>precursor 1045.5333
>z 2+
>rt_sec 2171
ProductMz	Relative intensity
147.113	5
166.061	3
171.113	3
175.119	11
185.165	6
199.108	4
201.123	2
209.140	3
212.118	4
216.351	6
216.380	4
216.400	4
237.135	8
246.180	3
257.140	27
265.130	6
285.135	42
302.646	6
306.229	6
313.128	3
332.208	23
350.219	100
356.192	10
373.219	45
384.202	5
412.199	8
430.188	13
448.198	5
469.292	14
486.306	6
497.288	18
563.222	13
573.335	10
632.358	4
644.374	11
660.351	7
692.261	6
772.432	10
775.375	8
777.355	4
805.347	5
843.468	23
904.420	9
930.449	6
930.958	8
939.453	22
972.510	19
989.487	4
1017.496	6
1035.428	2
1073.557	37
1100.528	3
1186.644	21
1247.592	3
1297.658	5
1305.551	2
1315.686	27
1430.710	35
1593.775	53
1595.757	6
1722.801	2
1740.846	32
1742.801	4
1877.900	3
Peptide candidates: {"LVHFYDELTEAQASIPTR": "secure, 99%"}
Formula: C94H144N24O30
Precursor error: +1.9 ppm
Matched intensity: 86%
Bonds covered: 15 of 17
Organism: Echinococcus multilocularis
Measured neutral mass: 2089.052 Da
Stretches of unproven order: L1-V2, P16-T17
Identified fragments: int. PT-CO (171.113), y1 (175.119), a2 (185.165), int. PT (199.108), int. SI (201.123), int. VH-CO (209.140), int. VH (237.135), int. HF-CO (257.140), int. HF (285.135), b3-H2O (332.208), b3 (350.219), y3-NH3 (356.192), y3 (373.219), int. VHF (384.202), int. HFY (448.198), a4 (469.292), y4 (486.306), b4 (497.288), int. HFYD (563.222), y5 (573.335), a5 (632.358), y6 (644.374), b5 (660.351), y7 (772.432), b6 (775.375), y8 (843.468), b7 (904.420), y16-H2O^2 (930.449), y16-H2O^2 isotope (930.958), y16^2 (939.453), y9 (972.510), b8 (1017.496), y10 (1073.557), y11 (1186.644), b10 (1247.592), y12 (1315.686), y13 (1430.710), y14 (1593.775), y15 (1740.846), y16 (1877.900)

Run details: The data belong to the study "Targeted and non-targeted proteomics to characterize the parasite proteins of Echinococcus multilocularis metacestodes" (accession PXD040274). The sample material stems from Echinococcus multilocularis. Recorded for this sample: material: metacestode vesicle tissue; method: nanoLC C18, Q Exactive, data-dependent label-free. Peptides were generated by digestion with trypsin. Acquired with HCD fragmentation.